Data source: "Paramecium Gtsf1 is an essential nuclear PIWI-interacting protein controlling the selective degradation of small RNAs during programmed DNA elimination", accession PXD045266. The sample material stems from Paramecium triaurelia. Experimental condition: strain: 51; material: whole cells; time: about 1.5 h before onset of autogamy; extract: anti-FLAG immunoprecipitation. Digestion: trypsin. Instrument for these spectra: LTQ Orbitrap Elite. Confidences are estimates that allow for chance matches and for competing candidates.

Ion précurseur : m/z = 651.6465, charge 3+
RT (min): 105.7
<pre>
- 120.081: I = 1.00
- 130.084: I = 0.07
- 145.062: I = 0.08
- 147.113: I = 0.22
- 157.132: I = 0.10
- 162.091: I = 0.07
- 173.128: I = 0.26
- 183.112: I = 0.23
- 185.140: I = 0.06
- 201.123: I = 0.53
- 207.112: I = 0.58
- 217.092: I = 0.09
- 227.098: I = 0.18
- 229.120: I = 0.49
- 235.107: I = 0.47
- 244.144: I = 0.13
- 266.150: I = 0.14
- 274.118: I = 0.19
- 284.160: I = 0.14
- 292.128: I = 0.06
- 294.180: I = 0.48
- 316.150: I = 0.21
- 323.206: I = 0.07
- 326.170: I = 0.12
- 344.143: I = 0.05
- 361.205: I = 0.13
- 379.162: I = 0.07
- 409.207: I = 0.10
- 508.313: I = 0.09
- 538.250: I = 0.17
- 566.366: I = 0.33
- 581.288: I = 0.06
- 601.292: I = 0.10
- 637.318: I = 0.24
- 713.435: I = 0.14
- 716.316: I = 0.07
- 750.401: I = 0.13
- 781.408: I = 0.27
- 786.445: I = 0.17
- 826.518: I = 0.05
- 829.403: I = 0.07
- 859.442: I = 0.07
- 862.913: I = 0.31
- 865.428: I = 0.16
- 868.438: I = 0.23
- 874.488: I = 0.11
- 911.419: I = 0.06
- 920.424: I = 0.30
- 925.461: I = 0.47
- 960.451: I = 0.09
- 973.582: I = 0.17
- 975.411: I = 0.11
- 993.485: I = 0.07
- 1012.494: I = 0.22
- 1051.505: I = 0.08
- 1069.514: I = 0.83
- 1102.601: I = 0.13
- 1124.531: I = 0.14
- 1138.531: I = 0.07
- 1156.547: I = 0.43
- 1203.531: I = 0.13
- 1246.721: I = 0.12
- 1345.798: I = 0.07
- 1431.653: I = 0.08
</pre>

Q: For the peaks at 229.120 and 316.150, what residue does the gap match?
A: Peak-to-peak difference 87.030; matches serine (S), residue mass 87.032.

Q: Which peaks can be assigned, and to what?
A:
147.113: y(1)
294.180: y(2)
409.207: y(3)
538.250: y(4)
637.318: y(5)
750.401: y(6)
865.428: y(7)
993.485: y(8)
1124.531: y(9)
862.913: y(14)^2+
920.424: y(15)^2+
229.120: b(2)
316.150: b(3)
829.403: b(7)
960.451: b(8)
1203.531: b(10)
130.084: y(1)-17
911.419: y(15)-18^2+
201.123: a(2)
344.143: int. VED
120.081: imm. F

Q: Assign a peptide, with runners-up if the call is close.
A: LDSELRN[Deamidated]MQDLVEDFK
Certainty: probable
Close rivals: n/a

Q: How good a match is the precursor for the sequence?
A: The calculated value is m/z 651.6472, and the resulting error is -1.0 ppm.